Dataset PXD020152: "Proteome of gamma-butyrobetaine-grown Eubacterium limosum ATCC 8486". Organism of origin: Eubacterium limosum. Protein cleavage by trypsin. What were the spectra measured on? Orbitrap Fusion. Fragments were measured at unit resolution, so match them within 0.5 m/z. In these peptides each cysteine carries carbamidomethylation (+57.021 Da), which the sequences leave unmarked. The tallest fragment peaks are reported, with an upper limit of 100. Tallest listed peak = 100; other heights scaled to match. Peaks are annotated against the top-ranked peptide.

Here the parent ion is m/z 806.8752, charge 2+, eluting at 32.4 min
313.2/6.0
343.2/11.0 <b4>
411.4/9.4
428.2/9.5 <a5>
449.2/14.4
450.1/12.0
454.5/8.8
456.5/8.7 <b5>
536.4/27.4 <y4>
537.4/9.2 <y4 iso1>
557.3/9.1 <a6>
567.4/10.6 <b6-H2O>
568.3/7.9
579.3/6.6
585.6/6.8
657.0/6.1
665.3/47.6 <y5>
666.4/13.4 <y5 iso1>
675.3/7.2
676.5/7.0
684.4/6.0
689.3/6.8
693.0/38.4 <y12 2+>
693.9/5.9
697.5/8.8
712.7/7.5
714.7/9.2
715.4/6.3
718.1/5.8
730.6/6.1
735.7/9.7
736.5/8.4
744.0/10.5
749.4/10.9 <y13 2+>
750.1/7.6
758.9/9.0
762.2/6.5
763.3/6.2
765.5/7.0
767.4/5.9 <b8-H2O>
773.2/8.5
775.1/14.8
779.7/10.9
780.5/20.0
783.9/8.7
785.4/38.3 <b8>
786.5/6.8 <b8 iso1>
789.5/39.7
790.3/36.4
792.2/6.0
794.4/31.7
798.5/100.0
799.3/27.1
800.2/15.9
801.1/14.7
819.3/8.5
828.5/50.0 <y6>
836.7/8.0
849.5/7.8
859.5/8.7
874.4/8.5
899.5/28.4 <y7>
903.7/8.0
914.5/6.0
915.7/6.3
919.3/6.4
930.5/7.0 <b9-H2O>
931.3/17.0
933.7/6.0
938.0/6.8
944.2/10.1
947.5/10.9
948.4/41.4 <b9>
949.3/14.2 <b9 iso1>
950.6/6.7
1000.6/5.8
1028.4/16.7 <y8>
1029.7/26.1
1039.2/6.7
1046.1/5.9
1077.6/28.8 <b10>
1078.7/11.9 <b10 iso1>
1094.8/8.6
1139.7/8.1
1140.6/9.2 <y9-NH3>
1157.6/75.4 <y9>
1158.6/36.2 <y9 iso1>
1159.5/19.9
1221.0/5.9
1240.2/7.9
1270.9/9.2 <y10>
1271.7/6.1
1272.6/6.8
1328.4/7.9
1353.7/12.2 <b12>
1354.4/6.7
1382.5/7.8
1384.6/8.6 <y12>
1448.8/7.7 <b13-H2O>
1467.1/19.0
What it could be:
1. DLGGIEEAYEEM[+15.9949]LK - very high, 99%
Bond coverage: 10 of 13; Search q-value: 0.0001; Protein match: Phosphoribosylaminoimidazole-succinocarboxamide synthase (purC, A0AAC9QVI7); Order not fixed by the main ion series: E11-M12, L13-K14